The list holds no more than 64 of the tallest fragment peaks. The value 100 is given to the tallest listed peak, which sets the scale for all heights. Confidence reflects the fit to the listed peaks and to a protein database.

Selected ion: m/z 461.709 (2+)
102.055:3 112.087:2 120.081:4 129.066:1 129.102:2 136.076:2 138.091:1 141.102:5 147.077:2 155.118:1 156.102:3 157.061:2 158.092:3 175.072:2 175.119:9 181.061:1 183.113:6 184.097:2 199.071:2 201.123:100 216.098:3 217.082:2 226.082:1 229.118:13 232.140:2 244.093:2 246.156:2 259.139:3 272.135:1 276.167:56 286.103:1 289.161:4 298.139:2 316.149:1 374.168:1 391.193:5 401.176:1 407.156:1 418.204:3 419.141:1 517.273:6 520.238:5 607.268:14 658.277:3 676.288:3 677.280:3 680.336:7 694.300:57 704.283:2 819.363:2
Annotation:
mz,ion
102.055,Imm-E
112.087,Imm-R-NH3
147.077,int. SS-CO
157.061,int. SS-H2O
158.092,y1-NH3
175.072,int. SS
175.119,y1
199.071,int. SE-H2O
201.123,a2
217.082,int. SE
229.118,b2
259.139,y2-NH3
276.167,y2
298.139,b3-H2O
316.149,b3
374.168,y3-NH3
391.193,y3
419.141,int. SSED
520.238,y4
607.268,y5
676.288,y6-H2O
694.300,y6
Peptide call: DLSSEDTR, 0.99
Modifications: none; Formula: C35H59N11O18; Bonds covered: 6 of 7; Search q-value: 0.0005; Source protein: Cyclic AMP-dependent transcription factor ATF-1 (ATF1, P18846); Organism: Homo sapiens; Order taken from the database: D1-L2
Likely also present: NEYVENR (2+), giving b2 244.093, y2 289.161, b3 407.156, y3 418.204, y4 517.273, y5 680.336

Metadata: Sample from Homo sapiens. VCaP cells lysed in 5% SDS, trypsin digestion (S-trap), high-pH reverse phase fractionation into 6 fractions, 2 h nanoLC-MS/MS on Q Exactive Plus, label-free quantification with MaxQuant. Peptides were generated by digestion with trypsin. The instrument in this experiment was Q Exactive Plus; ions were fragmented by HCD.